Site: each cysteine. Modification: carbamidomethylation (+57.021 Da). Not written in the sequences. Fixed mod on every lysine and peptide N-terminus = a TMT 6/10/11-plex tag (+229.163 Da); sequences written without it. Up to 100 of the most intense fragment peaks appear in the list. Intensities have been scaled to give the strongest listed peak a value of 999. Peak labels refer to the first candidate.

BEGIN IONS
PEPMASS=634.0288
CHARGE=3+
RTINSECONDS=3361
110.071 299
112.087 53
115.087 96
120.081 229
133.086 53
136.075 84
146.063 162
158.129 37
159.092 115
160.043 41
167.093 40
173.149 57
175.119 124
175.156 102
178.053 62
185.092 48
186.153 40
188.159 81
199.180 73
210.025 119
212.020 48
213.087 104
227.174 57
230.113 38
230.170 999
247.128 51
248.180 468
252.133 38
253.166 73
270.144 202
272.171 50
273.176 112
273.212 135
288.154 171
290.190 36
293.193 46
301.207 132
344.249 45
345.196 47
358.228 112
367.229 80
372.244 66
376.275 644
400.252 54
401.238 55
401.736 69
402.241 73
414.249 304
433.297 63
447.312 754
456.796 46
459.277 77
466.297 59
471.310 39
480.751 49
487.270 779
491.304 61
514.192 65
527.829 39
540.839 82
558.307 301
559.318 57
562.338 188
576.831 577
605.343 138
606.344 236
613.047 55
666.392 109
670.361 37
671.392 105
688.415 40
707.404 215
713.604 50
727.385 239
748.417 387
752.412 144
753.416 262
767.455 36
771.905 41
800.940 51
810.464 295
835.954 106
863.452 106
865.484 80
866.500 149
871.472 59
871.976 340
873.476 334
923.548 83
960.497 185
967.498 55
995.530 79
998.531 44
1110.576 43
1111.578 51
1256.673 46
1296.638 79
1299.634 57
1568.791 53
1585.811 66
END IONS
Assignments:
* 376.28 = y1 +K
* 447.31 = y2 +A
* 562.34 = y3 +D
* 748.42 = y4 +W
* 960.50 = y6 +PD
* 480.75 = y6++
* 707.40 = y10++
* 301.21 = b1 +A
* 372.24 = b2 +A
* 487.27 = b3 +D
* 558.31 = b4 +A
* 671.39 = b5 +L
* 414.25 = b6++ +R
* 576.83 = b9++ +LPD
* 727.39 = b11++ +WD
* 606.34 = y8-H2O++
* 810.46 = b6-NH3
* 923.55 = b7-NH3
* 273.21 = a1
* 344.25 = a2
* 459.28 = a3
* 185.09 = internal PD-CO
* 213.09 = internal PD
* 514.19 = internal PDWD
* 112.09 = immonium R-NH3
* 159.09 = immonium W
* 230.17 = cleaved tag
Best candidate: AADALRLPDWDAK
Chance of being right: 0.99
Not ruled out: none close
PTMs: only the fixed ones
Mass error: +1.4 ppm
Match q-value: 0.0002

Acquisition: The peptides result from digestion with trypsin.